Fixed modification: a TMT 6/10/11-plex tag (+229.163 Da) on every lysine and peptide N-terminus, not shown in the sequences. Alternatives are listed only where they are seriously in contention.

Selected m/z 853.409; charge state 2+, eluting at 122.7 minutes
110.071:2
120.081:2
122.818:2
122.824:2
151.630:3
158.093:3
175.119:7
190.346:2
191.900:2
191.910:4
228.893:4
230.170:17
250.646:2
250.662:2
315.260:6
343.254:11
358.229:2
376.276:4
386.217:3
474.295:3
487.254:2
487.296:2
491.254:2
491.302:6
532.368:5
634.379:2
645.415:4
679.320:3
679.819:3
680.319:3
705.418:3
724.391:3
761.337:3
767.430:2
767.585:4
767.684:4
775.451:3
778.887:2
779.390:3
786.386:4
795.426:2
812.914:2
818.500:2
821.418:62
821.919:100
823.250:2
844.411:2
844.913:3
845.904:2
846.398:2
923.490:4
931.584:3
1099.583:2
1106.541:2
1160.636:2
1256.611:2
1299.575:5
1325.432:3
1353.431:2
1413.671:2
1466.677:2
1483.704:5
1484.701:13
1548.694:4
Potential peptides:
* LMSYAQGFEQM[Oxidation]R	90%
PTMs: oxidation on M11
Chemical formula: C71[13C]4H117N18[15N]O22S2
Monoisotopic mass: 1704.8167 Da
Intensity explained: 63%
Backbone bonds with an ion: 7 of 11
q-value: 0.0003
Neutral mass: 1704.803 Da
Residues the ladder does not order: S3-Y4, G7-E9, Q10-M11
Marked peaks:
110.071:2 none
120.081:2 imm. F
122.818:2 none
122.824:2 none
151.630:3 none
158.093:3 y(1)-NH3
175.119:7 y(1)
190.346:2 none
191.900:2 none
191.910:4 none
228.893:4 none
230.170:17 whole tag
250.646:2 none
250.662:2 none
315.260:6 a(1)
343.254:11 b(1)
358.229:2 none
376.276:4 none
386.217:3 y(3)-CH4SO
474.295:3 b(2)
487.254:2 none
487.296:2 none
491.254:2 none
491.302:6 none
532.368:5 none
634.379:2 none
645.415:4 none
679.320:3 none
679.819:3 none
680.319:3 none
705.418:3 none
724.391:3 b(4)
761.337:3 none
767.430:2 a(5)
767.585:4 none
767.684:4 none
775.451:3 none
778.887:2 none
779.390:3 none
786.386:4 none
795.426:2 b(5)
812.914:2 none
818.500:2 none
821.418:62 parent-CH4SO²⁺
821.919:100 parent-CH4SO²⁺+i
823.250:2 none
844.411:2 parent-H2O²⁺
844.913:3 parent-NH3²⁺
845.904:2 none
846.398:2 none
923.490:4 b(6)
931.584:3 none
1099.583:2 none
1106.541:2 none
1160.636:2 none
1256.611:2 b(9)
1299.575:5 y(11)-CH4SO
1325.432:3 none
1353.431:2 none
1413.671:2 none
1466.677:2 none
1483.704:5 none
1484.701:13 none
1548.694:4 none

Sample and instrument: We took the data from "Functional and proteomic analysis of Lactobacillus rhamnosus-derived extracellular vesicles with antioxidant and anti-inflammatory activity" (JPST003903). Species of origin: Lacticaseibacillus rhamnosus. Conditions of this sample: strain: BS-Pro-8 (KCTC 15876BP); material: bacterial vesicles (extracellular vesicles and cell-derived vesicles, pooled); method: TMT 6-plex, nano-LC C18, Orbitrap Exploris 480; tmt channels: extracellular vesicles and cell-derived vesicles. Cleaved with trypsin. How were the ions fragmented? By HCD.